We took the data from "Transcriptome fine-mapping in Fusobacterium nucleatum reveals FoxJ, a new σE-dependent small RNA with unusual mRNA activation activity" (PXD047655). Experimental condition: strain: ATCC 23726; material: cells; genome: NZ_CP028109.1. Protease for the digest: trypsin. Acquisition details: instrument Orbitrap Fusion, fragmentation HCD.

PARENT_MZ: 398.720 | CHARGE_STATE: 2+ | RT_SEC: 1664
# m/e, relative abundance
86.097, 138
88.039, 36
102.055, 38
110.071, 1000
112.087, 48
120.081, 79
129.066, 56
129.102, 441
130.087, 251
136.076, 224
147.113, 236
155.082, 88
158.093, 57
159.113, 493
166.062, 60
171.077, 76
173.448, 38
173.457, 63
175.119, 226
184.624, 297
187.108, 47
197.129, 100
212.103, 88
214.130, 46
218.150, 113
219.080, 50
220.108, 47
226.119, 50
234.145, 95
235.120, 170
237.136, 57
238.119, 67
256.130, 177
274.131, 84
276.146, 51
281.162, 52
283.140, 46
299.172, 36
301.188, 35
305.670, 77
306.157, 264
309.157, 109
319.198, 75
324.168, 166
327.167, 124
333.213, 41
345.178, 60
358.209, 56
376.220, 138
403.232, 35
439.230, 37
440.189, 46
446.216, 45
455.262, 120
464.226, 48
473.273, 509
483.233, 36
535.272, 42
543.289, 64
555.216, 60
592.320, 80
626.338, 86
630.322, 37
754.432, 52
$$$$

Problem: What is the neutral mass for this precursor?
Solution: (m/z − 1.00728) × 2 = 795.425 Da.

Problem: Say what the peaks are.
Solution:
110.071,immonium H
129.102,y1-H2O
130.087,y1-NH3
147.113,y1
155.082,int PG
159.113,a2
187.108,b2
218.150,y2
235.120,int HP
237.136,int VH
238.119,int PGT-H2O
256.130,int PGT
301.188,y3-H2O
305.670,y6^2+
306.157,b3-H2O
319.198,y3
324.168,b3
327.167,int PGTA
358.209,y4-H2O
376.220,y4
455.262,y5-H2O
473.273,y5
592.320,y6-H2O

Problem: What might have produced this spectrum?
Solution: SVHPGTAK [0.99]